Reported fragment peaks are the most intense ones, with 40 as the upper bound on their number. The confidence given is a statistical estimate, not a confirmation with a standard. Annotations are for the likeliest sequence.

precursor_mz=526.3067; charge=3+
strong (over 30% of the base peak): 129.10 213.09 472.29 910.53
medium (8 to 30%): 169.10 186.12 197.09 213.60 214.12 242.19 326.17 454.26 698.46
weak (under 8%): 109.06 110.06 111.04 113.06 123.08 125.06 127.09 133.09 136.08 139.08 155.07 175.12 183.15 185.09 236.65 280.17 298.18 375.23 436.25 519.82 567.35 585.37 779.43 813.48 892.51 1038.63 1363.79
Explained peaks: 175.12 is y(1) | 375.23 is y(3) | 472.29 is y(4) | 236.65 is y(4)^2 | 585.37 is y(5) | 698.46 is y(6) | 813.48 is y(7) | 910.53 is y(8) | 1038.63 is y(9) | 519.82 is y(9)^2 | 1363.79 is y(12) | 214.12 is b(2) | 197.09 is b(2)-NH3 | 186.12 is a(2) | 185.09 is int PD-CO | 213.09 is int PD | 242.19 is int LK | 280.17 is int PLS-H2O | 298.18 is int PLS | 326.17 is int PDL | 454.26 is int PDLK
Putative peptide: VNPDLKPDLLPLSR (99%)
Precursor mass error: -0.1 ppm
Intensity explained: 71%
Bonds covered: 9 of 13
Protein: Slr0244 protein (slr0244, P72700)
Residues: 177-190
Order taken from the database: V1-N2, P3-L5, L12-S13

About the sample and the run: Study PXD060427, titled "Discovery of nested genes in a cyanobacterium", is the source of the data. This sample is of Synechocystis sp. PCC 6803 origin. For digestion, trypsin was used. Run on Q Exactive HF. These are deconvoluted peaks, so an ion of higher charge, the precursor included, can appear at its 1+ m/z.